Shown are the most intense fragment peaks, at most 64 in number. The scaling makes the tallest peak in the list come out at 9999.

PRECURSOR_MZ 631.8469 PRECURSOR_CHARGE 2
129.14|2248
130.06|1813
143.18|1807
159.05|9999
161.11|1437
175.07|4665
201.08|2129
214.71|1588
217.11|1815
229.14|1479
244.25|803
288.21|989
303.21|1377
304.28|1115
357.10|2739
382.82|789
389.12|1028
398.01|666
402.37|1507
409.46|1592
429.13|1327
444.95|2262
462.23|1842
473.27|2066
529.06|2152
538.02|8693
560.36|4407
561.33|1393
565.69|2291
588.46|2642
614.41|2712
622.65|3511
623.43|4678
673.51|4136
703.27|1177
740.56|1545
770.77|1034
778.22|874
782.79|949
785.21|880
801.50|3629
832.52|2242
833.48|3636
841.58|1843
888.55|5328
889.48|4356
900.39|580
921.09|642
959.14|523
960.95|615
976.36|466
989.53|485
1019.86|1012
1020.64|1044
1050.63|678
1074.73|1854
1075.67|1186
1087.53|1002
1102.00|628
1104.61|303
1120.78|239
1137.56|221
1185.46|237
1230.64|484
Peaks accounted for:
175.07: y1+ +R
303.21: y2+ +K
402.37: y3+ +V
473.27: y4+ +A
560.36: y5+ +S
673.51: y6+ +L
801.50: y7+ +Q
888.55: y8+ +S
444.95: y8++
1074.73: y9+ +W
538.02: y9++
588.46: y10++ +T
462.23: b4+
703.27: b6+ +QL
357.10: b3-H2O+
161.11: a2+
622.65: parent-H2O++
159.05: immonium W
561.33: y5+ M+1
1075.67: y9+ M+1
Putative peptide: STWSQLSAVKR, probability 0.99
Chemical formula: C55H91N17O17 | Calculated mass: 1261.6779 Da | Explained intensity: 53% | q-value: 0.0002 | Organism: Mus musculus | Order not shown by the fragments: none

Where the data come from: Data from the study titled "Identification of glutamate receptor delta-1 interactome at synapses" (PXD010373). Taxonomy: Mus musculus. Sample details: strain: Swiss; material: brain synaptic membrane fraction; time: postnatal day 15; extract: immunoprecipitation, on-bead tryptic digest. The enzyme used for digestion was trypsin. Data were collected with HCD fragmentation on Orbitrap Fusion Lumos. Fragment m/z values are accurate only to about 0.5.